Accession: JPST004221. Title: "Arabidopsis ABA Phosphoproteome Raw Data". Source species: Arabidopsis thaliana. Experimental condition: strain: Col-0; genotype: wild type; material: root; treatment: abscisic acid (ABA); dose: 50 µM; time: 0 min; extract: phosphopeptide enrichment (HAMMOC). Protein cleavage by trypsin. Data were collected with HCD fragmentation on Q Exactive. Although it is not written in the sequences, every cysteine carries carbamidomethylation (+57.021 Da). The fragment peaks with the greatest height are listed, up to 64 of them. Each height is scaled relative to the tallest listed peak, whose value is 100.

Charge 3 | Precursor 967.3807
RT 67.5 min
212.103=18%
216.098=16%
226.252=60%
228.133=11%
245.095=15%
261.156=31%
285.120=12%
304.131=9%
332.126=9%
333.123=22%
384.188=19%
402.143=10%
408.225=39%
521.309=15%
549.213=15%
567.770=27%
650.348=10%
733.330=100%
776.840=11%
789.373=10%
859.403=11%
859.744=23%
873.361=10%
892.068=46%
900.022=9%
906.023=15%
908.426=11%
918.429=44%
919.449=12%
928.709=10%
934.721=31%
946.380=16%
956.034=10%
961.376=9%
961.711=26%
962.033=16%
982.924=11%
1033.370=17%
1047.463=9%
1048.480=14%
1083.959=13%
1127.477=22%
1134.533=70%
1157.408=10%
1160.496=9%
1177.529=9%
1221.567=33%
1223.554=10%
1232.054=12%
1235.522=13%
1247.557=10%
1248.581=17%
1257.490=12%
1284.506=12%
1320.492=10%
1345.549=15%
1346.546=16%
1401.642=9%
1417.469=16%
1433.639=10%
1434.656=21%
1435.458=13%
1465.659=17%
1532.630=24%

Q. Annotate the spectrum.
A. 261.156 (y2+ +NK), 408.225 (y3+ +F), 521.309 (y4+ +I), 650.348 (y5+ +E), 1134.533 (y9+), 567.770 (y9++), 1221.567 (y10+ +S), 1465.659 (y12+ +PM(+15.99)), 733.330 (y12++), 776.840 (y13++ +S), 1083.959 (y19++), 1127.477 (y20++ +S), 1284.506 (y22++ +S(+79.97)F), 333.123 (b3+ +NAM(+15.99)), 1320.492 (b23++), 1235.522 (y22-H3PO4++), 402.143 (b4-H3PO4+), 549.213 (b5-H3PO4+), 1417.469 (b13-H2O+), 934.721 (precursor-H3PO4+++), 961.376 (precursor-H2O+++), 961.711 (precursor-NH3+++), 245.095 (internal PM(+15.99)), 332.126 (internal SPM(+15.99))

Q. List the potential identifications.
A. NAM(+15.99)S(+79.97)FSSTDHSSSPM(+15.99)SPEEEEIFNK
ID confidence: 90%

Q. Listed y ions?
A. y2, y3, y4, y5, y9, y10, y12, y13, y19, y20 and y22.